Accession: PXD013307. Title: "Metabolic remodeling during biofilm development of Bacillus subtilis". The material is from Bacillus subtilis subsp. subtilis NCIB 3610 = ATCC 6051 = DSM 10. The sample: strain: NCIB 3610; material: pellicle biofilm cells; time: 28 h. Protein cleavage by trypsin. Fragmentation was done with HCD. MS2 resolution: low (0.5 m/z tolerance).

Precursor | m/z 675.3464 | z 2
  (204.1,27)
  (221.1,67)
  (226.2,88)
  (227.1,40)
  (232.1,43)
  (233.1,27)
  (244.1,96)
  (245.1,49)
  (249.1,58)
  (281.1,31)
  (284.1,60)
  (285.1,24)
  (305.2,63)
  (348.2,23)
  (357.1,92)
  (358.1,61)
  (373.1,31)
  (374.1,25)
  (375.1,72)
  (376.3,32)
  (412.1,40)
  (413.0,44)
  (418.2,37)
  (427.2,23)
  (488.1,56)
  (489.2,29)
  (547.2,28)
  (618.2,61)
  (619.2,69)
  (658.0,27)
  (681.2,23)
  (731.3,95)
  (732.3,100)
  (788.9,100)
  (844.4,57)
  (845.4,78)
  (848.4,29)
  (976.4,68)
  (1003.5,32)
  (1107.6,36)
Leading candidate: ENMMLLAQ(deam)LTGK
Confidence in the match: 0.99
Other possibilities: n/a
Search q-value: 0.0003
Observed mass: 1348.678 Da
Ions assigned: 204.1 [y(2)], 244.1 [b(2)], 305.2 [y(3)], 357.1 [b(3)-H2O], 375.1 [b(3)], 418.2 [y(4)], 488.1 [b(4)-H2O], 547.2 [y(5)], 618.2 [y(6)], 619.2 [b(5)], 731.3 [y(7)], 732.3 [b(6)], 844.4 [y(8)]